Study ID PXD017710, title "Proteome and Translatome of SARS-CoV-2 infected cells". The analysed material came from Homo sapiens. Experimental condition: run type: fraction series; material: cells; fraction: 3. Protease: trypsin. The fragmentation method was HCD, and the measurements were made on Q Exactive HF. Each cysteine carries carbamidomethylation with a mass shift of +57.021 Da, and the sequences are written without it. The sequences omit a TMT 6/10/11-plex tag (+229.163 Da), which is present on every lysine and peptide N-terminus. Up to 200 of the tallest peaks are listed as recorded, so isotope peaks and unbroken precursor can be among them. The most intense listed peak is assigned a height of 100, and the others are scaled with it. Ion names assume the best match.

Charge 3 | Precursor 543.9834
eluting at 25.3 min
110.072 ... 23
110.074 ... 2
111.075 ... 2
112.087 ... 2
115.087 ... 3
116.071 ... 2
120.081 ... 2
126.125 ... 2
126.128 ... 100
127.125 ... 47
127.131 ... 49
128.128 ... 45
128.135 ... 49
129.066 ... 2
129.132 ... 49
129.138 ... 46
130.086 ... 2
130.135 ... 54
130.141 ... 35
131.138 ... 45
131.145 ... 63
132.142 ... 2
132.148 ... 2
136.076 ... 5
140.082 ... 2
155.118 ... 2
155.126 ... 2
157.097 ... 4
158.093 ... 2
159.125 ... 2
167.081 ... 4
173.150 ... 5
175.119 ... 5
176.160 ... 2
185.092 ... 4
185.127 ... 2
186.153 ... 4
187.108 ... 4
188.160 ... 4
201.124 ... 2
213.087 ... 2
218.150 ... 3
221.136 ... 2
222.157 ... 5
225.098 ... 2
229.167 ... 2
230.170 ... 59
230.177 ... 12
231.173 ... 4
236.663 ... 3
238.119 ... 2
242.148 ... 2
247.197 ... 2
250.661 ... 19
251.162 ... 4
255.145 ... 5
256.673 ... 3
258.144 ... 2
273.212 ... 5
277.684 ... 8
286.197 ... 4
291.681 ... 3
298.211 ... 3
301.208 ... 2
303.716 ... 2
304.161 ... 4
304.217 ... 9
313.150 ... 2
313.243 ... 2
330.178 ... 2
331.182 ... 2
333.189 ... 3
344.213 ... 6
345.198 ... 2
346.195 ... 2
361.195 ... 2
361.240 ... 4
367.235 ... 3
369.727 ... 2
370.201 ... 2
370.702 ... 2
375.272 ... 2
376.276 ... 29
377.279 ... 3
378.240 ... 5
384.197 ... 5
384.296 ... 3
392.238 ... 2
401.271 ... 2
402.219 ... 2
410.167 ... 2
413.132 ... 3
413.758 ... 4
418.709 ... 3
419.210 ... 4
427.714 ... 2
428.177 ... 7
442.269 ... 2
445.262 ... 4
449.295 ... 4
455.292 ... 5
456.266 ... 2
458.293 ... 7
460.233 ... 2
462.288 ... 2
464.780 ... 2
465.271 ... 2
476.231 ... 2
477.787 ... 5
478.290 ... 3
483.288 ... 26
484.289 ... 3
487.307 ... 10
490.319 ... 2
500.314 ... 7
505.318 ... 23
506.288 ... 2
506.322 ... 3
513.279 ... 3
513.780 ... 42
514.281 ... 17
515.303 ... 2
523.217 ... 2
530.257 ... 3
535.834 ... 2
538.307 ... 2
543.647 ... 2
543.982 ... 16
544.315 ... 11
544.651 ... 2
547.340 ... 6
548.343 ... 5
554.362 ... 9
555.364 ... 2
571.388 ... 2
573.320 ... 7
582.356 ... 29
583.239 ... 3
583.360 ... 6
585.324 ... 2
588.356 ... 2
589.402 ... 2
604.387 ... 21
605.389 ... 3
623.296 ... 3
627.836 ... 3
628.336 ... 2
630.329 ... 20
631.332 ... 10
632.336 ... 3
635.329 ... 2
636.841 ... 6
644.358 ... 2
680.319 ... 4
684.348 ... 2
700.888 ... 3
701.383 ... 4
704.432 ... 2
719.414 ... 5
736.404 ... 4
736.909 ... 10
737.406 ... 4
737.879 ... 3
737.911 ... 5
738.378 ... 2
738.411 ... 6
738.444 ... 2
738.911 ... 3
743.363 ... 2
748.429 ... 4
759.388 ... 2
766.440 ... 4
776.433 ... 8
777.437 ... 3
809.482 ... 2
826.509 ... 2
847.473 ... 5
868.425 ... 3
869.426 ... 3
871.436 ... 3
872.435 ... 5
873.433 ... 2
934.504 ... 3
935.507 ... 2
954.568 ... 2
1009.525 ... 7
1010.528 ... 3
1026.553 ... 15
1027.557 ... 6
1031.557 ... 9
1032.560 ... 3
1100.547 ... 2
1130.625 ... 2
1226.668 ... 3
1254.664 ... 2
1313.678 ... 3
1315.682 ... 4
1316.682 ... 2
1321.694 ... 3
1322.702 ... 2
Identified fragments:
ion	m/z
y1 +K	376.276
y2 +E	505.318
y3 +V	604.387
y4 +D	719.414
y5 +G	776.433
y6 +A	847.473
y7 +S	934.504
y8 +P	1031.557
y9 +V	1130.625
b1 +N	344.213
b2 +R	500.314
b2 2+	250.661
b5 2+ +VPS	392.238
b7 2+ +AG	456.266
b8 +D	1026.553
b8 2+	513.780
b10 +VE	1254.664
b10 2+	627.836
y2-H2O	487.307
b2-NH3	483.288
b2-NH3 2+	242.148
b3-NH3	582.356
b3-NH3 2+	291.681
b5-NH3	766.440
b8-NH3	1009.525
a3	571.388
a10	1226.668
precursor-NH3 3+	538.307
precursor 3+	543.982
int(AG)	129.066
int(PS-CO)	157.097
int(PS-H2O)	167.081
int(PS)	185.092
int(PSAG)	313.150
int(PSAGD)	428.177
imm R-NH3	112.087
cleaved tag	230.170
reporter ion	126.125
reporter ion	126.128
reporter ion	127.125
reporter ion	127.131
reporter ion	128.128
reporter ion	128.135
reporter ion	129.132
reporter ion	129.138
reporter ion	130.135
reporter ion	130.141
reporter ion	131.138
reporter ion	131.145
reporter ion isotope	132.142
reporter ion isotope	132.148
cleaved tag isotope	231.173
b2 2+ isotope	251.162
y1 isotope	377.279
b2-NH3 isotope	484.289
y2 isotope	506.322
b8 2+ isotope	514.281
precursor 3+ isotope	544.315
precursor 3+ 2nd isotope	544.651
b3-NH3 isotope	583.360
y3 isotope	605.389
b10 2+ isotope	628.336
y5 isotope	777.437
y7 isotope	935.507
b8-NH3 isotope	1010.528
b8 isotope	1027.557
y8 isotope	1032.560
Peptide call: NRVPSAGDVEK - high, 99%
Modifications: only the fixed ones | Precursor error: +2.0 ppm | Cleavages seen: 10 of 10 | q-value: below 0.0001 | Protein: Mitochondrial import receptor subunit TOM34 (TOMM34, Q15785) | Protein positions: 182-192 | Species: Homo sapiens | Observed mass: 1628.928 Da | Order not fixed by the main ion series: none